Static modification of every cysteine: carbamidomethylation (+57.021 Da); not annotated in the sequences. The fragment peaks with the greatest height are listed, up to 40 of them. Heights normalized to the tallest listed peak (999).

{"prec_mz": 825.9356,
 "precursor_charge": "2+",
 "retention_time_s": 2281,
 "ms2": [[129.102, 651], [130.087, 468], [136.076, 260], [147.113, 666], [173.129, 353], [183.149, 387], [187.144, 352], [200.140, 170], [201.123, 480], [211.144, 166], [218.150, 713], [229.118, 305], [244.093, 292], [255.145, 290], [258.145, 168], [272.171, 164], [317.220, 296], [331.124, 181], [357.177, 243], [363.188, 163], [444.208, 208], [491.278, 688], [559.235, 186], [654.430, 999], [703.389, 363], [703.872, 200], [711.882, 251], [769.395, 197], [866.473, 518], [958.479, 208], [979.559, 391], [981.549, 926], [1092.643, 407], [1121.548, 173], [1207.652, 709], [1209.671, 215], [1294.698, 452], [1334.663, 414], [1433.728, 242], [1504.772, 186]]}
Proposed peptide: LDQSDLIYRTEVAK, 90%
Monoisotopic mass: 1649.8625 Da | Matched intensity: 56% | Bonds covered: 10 of 13 | Protein: Protein translocase subunit SecA (secA, A0ABY6I8V9) | Taxon: Streptomyces peucetius | Neutral mass: 1649.857 Da
Assigned peaks: 129.102 y1-H2O, 130.087 y1-NH3, 136.076 immonium Y, 147.113 y1, 200.140 y2-H2O, 201.123 a2, 218.150 y2, 229.118 b2, 244.093 internal DQ, 317.220 y3, 331.124 internal DQS, 357.177 b3, 444.208 b4, 559.235 b5, 711.882 y12++, 769.395 y13++, 866.473 y7, 979.559 y8, 1092.643 y9, 1294.698 y11, 1334.663 b11, 1433.728 b12, 1504.772 b13

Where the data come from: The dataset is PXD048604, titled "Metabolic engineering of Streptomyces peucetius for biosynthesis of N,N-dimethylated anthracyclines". Sample origin: Streptomyces peucetius subsp. caesius. The protease used was trypsin. Measured on Q Exactive HF (HCD).